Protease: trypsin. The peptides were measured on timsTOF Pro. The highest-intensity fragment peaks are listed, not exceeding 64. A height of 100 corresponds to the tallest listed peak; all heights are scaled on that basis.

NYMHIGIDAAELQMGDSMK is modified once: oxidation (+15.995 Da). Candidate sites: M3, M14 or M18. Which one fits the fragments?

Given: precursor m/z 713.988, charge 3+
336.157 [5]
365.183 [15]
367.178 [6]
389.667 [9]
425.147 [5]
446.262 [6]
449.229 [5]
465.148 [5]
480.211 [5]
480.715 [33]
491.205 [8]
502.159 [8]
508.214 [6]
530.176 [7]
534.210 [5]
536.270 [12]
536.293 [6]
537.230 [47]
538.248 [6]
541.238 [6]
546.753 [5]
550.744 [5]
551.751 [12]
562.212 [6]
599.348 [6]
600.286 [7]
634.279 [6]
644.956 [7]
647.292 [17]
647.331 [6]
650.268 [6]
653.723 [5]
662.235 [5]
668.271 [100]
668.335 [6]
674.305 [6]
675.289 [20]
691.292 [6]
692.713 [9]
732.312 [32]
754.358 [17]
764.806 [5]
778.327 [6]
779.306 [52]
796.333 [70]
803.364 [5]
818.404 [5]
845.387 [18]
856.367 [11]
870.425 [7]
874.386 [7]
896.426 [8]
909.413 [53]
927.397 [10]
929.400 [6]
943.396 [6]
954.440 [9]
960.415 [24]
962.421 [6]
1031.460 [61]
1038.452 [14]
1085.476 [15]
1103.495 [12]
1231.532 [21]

The modification lies on M3, hence NYM[+15.9949]HIGIDAAELQMGDSMK. ion(s): y6+ at 668.271, y7+ at 796.333 and b9+ at 1031.460 | fits: M3 | does not fit: M14. There is a fit between y6+ at 668.271, y7+ at 796.333 and b9+ at 1031.460 and M3, and none between y6+ at 668.271, y7+ at 796.333 and b9+ at 1031.460 and M18.

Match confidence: very strong, 99%
Ions assigned:
y6+ 668.271
y7+ 796.333
b9+ 1031.460
y8+ 909.413
y7-NH3+ 779.306
y5+ 537.230
b8++ 480.715
b6+ 732.312
b8+ 960.415
b11+ 1231.532
b5+ 675.289
b7+ 845.387
a5+ 647.292
y3+ 365.183
b10-NH3+ 1085.476
y9+ 1038.452
b10++ 551.751
y7-H2O++ 389.667
b8-CH4SO+ 896.426
y6-H2O+ 650.268
b8-NH3+ 943.396
b4+ 562.212
y7-H2O+ 778.327
a4+ 534.210
y4+ 480.211
b3+ 425.147